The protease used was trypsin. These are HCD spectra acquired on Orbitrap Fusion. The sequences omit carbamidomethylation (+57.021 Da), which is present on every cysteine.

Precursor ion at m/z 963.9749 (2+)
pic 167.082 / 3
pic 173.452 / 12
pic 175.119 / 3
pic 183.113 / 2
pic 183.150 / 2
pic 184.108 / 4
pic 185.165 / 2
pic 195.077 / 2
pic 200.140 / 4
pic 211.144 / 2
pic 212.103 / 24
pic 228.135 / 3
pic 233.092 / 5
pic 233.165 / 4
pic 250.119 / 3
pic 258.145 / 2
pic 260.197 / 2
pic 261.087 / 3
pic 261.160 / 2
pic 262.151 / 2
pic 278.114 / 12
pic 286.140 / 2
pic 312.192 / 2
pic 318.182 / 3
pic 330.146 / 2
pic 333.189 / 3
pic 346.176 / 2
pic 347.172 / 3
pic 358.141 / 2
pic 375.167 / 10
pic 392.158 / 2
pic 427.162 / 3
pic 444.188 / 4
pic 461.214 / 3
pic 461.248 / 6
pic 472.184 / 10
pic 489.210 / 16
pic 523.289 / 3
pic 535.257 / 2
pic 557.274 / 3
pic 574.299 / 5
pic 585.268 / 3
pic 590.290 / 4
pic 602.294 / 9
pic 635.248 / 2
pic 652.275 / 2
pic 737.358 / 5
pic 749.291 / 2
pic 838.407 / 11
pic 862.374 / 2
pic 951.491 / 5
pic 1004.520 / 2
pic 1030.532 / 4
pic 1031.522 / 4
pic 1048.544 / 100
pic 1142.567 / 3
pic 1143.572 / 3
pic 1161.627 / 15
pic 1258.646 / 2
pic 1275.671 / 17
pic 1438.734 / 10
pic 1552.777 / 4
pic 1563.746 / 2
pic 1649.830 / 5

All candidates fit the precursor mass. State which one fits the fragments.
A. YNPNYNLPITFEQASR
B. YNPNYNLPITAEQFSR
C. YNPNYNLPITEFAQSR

A, YNPNYNLPITFEQASR.

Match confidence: 0.99
Peaks accounted for:
* 175.119 = y(1)
* 183.150 = internal LP-CO
* 184.108 = internal NP-CO
* 200.140 = internal NL-CO
* 211.144 = internal LP
* 212.103 = internal NP
* 228.135 = internal NL
* 250.119 = a(2)
* 261.087 = b(2)-NH3
* 262.151 = y(2)
* 278.114 = b(2)
* 312.192 = internal PIT
* 333.189 = y(3)
* 347.172 = a(3)
* 358.141 = b(3)-NH3
* 375.167 = b(3)
* 392.158 = internal NYN
* 461.214 = a(4)
* 461.248 = y(4)
* 472.184 = b(4)-NH3
* 489.210 = b(4)
* 590.290 = y(5)
* 602.294 = internal PNYNL
* 635.248 = b(5)-NH3
* 652.275 = b(5)
* 737.358 = y(6)
* 749.291 = b(6)-NH3
* 838.407 = y(7)
* 862.374 = b(7)-NH3
* 951.491 = y(8)
* 1030.532 = y(9)-H2O
* 1031.522 = y(9)-NH3
* 1048.544 = y(9)
* 1161.627 = y(10)
* 1258.646 = y(11)-NH3
* 1275.671 = y(11)
* 1438.734 = y(12)
* 1552.777 = y(13)
* 1649.830 = y(14)